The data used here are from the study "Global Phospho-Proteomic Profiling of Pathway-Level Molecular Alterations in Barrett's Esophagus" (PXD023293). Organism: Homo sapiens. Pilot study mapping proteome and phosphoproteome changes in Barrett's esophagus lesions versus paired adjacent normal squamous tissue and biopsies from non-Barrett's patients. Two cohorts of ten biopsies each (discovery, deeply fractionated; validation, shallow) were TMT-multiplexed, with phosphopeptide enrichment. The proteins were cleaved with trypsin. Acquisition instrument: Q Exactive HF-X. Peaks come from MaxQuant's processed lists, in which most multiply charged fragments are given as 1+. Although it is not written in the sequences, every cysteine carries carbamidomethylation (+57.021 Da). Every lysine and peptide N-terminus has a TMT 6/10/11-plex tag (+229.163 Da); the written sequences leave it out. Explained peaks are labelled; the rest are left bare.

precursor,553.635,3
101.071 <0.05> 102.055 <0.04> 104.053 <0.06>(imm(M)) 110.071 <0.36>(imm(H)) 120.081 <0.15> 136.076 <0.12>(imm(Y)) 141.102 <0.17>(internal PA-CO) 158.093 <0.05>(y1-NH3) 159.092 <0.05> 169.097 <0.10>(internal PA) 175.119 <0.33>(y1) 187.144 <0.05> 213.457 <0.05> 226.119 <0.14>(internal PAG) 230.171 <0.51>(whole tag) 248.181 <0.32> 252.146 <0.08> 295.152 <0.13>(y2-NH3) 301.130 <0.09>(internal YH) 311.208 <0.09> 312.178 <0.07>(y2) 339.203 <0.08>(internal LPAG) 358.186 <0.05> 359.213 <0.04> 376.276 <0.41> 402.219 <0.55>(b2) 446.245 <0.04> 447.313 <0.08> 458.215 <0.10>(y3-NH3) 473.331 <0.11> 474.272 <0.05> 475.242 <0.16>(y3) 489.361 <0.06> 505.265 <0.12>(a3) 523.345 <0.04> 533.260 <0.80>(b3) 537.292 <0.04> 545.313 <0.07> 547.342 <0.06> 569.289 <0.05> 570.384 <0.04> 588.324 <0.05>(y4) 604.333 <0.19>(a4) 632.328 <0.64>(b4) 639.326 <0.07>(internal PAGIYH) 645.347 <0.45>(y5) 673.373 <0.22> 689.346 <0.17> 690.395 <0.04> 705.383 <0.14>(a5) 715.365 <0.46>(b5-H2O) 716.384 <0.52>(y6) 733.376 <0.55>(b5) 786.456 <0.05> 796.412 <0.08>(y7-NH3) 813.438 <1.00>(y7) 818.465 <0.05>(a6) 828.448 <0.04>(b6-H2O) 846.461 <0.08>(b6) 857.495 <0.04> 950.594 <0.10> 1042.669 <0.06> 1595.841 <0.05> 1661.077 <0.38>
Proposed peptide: GDMVTLPAGIYHR
How sure: very high
Modifications: only the fixed ones
Formula: C71[13C]4H120N19[15N]O20S
Share of listed intensity explained: 73%
Bond coverage: 11 of 12
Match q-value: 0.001
Protein's organism: Homo sapiens
Order not shown by the fragments: G1-D2